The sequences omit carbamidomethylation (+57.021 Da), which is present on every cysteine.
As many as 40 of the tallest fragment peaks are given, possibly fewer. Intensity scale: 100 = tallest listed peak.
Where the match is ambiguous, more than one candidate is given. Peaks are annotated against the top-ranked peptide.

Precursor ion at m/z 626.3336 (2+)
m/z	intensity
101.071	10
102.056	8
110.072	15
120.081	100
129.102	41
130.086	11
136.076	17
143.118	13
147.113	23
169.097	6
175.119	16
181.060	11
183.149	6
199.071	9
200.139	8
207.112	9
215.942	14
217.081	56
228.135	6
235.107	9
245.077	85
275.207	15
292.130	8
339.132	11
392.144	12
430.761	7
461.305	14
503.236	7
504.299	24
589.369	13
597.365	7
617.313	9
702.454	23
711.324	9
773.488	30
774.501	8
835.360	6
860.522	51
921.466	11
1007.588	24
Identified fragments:
imm(Q): 101.071
imm(E): 102.056
imm(F): 120.081
y(1)-H2O: 129.102
y(1)-NH3: 130.086
y(1): 147.113
FS-CO internal: 207.112
a(2): 217.081
FS internal: 235.107
b(2): 245.077
y(2): 275.207
b(3): 392.144
y(8)²⁺: 430.761
y(4): 461.305
y(9)²⁺: 504.299
y(5): 589.369
y(6): 702.454
y(7): 773.488
y(8): 860.522
y(9): 1007.588
Putative peptide: DEFSALQSVKK
Estimated probability: 0.99
Could also be: none in contention
Mods: none; Molecular formula: C55H90N14O19; Calculated monoisotopic mass: 1250.6507 Da; Error: +1.6 ppm

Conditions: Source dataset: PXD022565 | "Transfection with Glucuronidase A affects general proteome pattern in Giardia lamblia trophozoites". The sample analysed here came from Giardia duodenalis assemblage B. Trophozoite pellets lysed in 8 M urea, reduced, alkylated, acetone precipitated, trypsin digested; 500 ng injected in triplicate on EASY-nLC 1000 C18 60 min gradient, Q Exactive HF, top-15 data-dependent acquisition. Sample details: strain: WBC6; material: trophozoites; genotype: wild type (untransfected); medium: modified TYI-S-33. Proteins were subjected to digestion with trypsin. Tandem mass spectra were obtained on Q Exactive HF by means of HCD fragmentation.